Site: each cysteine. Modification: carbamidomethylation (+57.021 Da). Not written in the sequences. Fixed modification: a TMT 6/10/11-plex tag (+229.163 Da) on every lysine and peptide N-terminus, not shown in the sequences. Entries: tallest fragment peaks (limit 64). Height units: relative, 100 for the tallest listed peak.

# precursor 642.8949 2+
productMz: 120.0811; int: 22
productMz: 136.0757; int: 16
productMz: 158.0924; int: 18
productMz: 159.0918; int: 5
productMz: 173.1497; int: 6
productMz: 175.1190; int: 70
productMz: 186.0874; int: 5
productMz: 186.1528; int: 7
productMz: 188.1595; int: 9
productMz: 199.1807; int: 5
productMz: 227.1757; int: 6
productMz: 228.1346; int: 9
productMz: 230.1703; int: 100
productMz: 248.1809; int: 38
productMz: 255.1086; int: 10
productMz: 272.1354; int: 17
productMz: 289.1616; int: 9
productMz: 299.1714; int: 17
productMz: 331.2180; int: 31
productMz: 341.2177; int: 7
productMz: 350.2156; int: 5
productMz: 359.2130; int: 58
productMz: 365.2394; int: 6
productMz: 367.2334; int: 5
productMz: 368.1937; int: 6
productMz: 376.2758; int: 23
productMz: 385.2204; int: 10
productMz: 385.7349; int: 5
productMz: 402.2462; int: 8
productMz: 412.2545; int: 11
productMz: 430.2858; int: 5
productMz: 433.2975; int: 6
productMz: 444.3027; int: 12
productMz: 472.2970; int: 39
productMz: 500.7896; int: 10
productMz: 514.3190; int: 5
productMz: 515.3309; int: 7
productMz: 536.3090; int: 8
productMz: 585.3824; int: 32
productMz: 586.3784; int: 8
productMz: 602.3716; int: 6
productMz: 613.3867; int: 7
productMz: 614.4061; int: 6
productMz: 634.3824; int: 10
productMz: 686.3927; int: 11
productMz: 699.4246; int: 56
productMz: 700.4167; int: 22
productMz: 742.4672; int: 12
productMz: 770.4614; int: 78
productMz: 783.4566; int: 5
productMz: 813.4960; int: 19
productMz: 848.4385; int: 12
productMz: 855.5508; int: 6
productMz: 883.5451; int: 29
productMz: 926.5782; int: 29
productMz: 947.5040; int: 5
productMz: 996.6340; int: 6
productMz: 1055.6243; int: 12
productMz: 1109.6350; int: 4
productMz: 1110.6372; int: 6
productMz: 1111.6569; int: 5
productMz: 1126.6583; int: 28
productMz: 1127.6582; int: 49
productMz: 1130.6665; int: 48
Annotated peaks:
mz,ion
175.1190,y1 +R
289.1616,y2 +N
402.2462,y3 +L
515.3309,y4 +I
700.4167,y6 +NA
813.4960,y7 +L
926.5782,y8 +I
359.2130,b1 +E
472.2970,b2 +I
585.3824,b3 +L
699.4246,b4 +N
770.4614,b5 +A
883.5451,b6 +I
996.6340,b7 +L
158.0924,y1-NH3
272.1354,y2-NH3
385.2204,y3-NH3
331.2180,a1
444.3027,a2
742.4672,a5
855.5508,a6
634.3824,parent-NH3^2+
186.0874,NA internal
199.1807,IL-CO internal
227.1757,IL internal
228.1346,LN internal
299.1714,LNA internal
341.2177,ILN internal
412.2545,ILNA internal
230.1703,tag ion
Leading candidate: EILNAILNR
Probability: 99%
PTMs: only the fixed ones | Error: -0.9 ppm | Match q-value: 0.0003 | From protein: PMS1 protein homolog 1 (PMS1, P54277) | Protein positions: 852-860 | Order taken from the database: none

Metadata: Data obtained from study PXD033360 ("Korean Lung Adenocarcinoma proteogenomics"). Sample source (organism): Homo sapiens. Recorded for this sample: material: lung tissue; clinical group: never-smoker lung adenocarcinoma without EGFR or ALK alteration; extract: tryptic peptides, high-pH reversed-phase fraction, global proteome; fraction: 5. For digestion, trypsin was used. Spectra from Q Exactive, fragmentation method HCD.